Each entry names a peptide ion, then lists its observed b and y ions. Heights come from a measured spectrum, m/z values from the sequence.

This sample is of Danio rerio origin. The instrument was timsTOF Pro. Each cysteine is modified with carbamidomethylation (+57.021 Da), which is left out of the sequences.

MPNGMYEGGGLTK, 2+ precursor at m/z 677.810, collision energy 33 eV
1223.57 | 26 "y12"
1126.52 | 55 "y11"
1012.48 | 49 "y10"
994.38 | 12 "b10"
955.46 | 68 "y9"
824.41 | 27 "y8"
823.31 | 26 "b7"
694.27 | 40 "b6"
661.35 | 50 "y7"
532.31 | 46 "y6"
531.21 | 40 "b5"
475.29 | 32 "y5"
418.27 | 81 "y4"
400.16 | 76 "b4"
361.24 | 62 "y3"
343.14 | 63 "b3"
248.16 | 100 "y2"

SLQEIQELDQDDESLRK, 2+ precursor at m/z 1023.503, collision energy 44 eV
1588.78 | 14 "y13"
1475.70 | 7 "y12"
1347.64 | 7 "y11"
1299.61 | 14 "b11"
1218.60 | 7 "y10"
1184.58 | 19 "b10"
1105.51 | 34 "y9"
1056.52 | 7 "b9"
990.49 | 29 "y8"
941.49 | 46 "b8"
862.43 | 19 "y7"
828.41 | 57 "b7"
747.40 | 33 "y6"
699.37 | 33 "b6"
632.37 | 34 "y5"
571.31 | 34 "b5"
503.33 | 8 "y4"
458.22 | 100 "b4"
416.30 | 18 "y3"
329.18 | 25 "b3"
303.21 | 7 "y2"

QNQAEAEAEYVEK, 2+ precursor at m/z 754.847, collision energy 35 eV
1138.53 | 78 "y10"
1134.47 | 55 "b10"
1067.49 | 60 "y9"
938.45 | 26 "y8"
867.41 | 62 "y7"
842.36 | 67 "b8"
738.37 | 36 "y6"
667.33 | 45 "y5"
571.25 | 33 "b5"
538.29 | 100 "y4"
442.20 | 79 "b4"
375.22 | 59 "y3"
371.17 | 88 "b3"
276.16 | 81 "y2"
243.11 | 81 "b2"

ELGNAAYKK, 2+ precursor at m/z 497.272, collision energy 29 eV
864.49 | 27 "y8"
847.43 | 47 "b8"
751.41 | 43 "y7"
719.34 | 20 "b7"
694.39 | 25 "y6"
580.35 | 59 "y5"
509.31 | 85 "y4"
438.27 | 100 "y3"
300.16 | 43 "b3"
275.21 | 47 "y2"

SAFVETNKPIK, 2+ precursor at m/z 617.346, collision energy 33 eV
1075.61 | 11 "y9"
928.55 | 47 "y8"
829.48 | 70 "y7"
749.35 | 7 "b7"
700.44 | 43 "y6"
635.30 | 14 "b6"
599.39 | 47 "y5"
534.26 | 7 "b5"
485.34 | 35 "y4"
405.21 | 36 "b4"
357.25 | 100 "y3"
306.14 | 53 "b3"
260.20 | 34 "y2"

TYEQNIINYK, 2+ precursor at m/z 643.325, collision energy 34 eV
1184.59 | 12 "y9"
1021.53 | 13 "y8"
976.47 | 4 "b8"
892.49 | 49 "y7"
862.43 | 12 "b7"
764.43 | 45 "y6"
749.35 | 10 "b6"
650.39 | 27 "y5"
636.26 | 20 "b5"
537.30 | 82 "y4"
522.22 | 21 "b4"
424.22 | 60 "y3"
394.16 | 25 "b3"
310.18 | 39 "y2"
265.12 | 100 "b2"

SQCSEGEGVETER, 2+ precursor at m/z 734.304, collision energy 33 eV
1092.48 | 12 "y10"
1005.45 | 19 "y9"
876.41 | 14 "y8"
778.27 | 12 "b7"
690.34 | 26 "y6"
633.32 | 36 "y5"
592.20 | 100 "b5"
534.25 | 63 "y4"
405.21 | 58 "y3"
376.13 | 67 "b3"
304.16 | 81 "y2"

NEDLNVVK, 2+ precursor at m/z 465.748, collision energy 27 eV
816.45 | 52 "y7"
784.38 | 10 "b7"
687.40 | 34 "y6"
572.38 | 51 "y5"
472.20 | 30 "b4"
459.29 | 100 "y4"
359.12 | 31 "b3"
345.25 | 36 "y3"
246.18 | 57 "y2"

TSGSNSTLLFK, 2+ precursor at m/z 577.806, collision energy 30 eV
1053.56 | 19 "y10"
1008.50 | 9 "b10"
966.53 | 26 "y9"
909.50 | 61 "y8"
861.43 | 36 "b9"
822.47 | 62 "y7"
748.35 | 23 "b8"
708.43 | 48 "y6"
621.40 | 37 "y5"
534.22 | 9 "b6"
520.35 | 55 "y4"
447.18 | 10 "b5"
407.27 | 79 "y3"
333.14 | 43 "b4"
294.18 | 100 "y2"
246.11 | 23 "b3"

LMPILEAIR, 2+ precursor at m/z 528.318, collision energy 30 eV
811.50 | 68 "y7"
714.45 | 54 "y6"
601.37 | 64 "y5"
488.28 | 78 "y4"
359.24 | 51 "y3"
342.18 | 100 "b3"

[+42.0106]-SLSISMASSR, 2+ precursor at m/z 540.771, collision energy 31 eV
951.49 | 12 "y9"
838.41 | 37 "y8"
751.38 | 39 "y7"
638.29 | 100 "y6"
551.26 | 76 "y5"
530.28 | 24 "b5"
443.25 | 57 "b4"
420.22 | 89 "y4"
349.18 | 63 "y3"
330.17 | 89 "b3"
262.15 | 18 "y2"
243.13 | 57 "b2"

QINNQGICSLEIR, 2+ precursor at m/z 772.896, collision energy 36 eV
1416.73 | 15 "y12"
1303.64 | 19 "y11"
1075.56 | 19 "y9"
1015.46 | 7 "b9"
947.50 | 32 "y8"
890.48 | 38 "y7"
777.39 | 42 "y6"
768.40 | 9 "b7"
655.32 | 9 "b6"
617.36 | 33 "y5"
598.29 | 40 "b5"
530.33 | 41 "y4"
470.24 | 21 "b4"
417.25 | 42 "y3"
356.19 | 7 "b3"
288.20 | 100 "y2"
242.15 | 20 "b2"

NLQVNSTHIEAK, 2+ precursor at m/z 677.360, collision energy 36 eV
1136.57 | 12 "b10"
1126.59 | 16 "y10"
1007.53 | 26 "b9"
998.53 | 63 "y9"
899.46 | 70 "y8"
894.44 | 22 "b8"
785.42 | 63 "y7"
757.38 | 21 "b7"
698.38 | 5 "y6"
656.34 | 14 "b6"
597.34 | 37 "y5"
460.28 | 34 "y4"
455.26 | 54 "b4"
356.19 | 100 "b3"
347.19 | 55 "y3"
228.13 | 26 "b2"
218.15 | 43 "y2"

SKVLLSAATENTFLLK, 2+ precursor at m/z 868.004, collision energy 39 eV
1475.81 | 4 "b14"
1420.80 | 17 "y13"
1307.72 | 16 "y12"
1194.64 | 20 "y11"
1107.60 | 14 "y10"
1036.57 | 11 "y9"
1000.57 | 13 "b10"
965.53 | 24 "y8"
871.52 | 18 "b9"
864.48 | 21 "y7"
770.48 | 10 "b8"
735.44 | 18 "y6"
699.44 | 55 "b7"
628.40 | 20 "b6"
621.40 | 17 "y5"
541.37 | 73 "b5"
520.35 | 20 "y4"
428.29 | 100 "b4"
373.28 | 15 "y3"
315.20 | 78 "b3"
260.20 | 19 "y2"
216.13 | 32 "b2"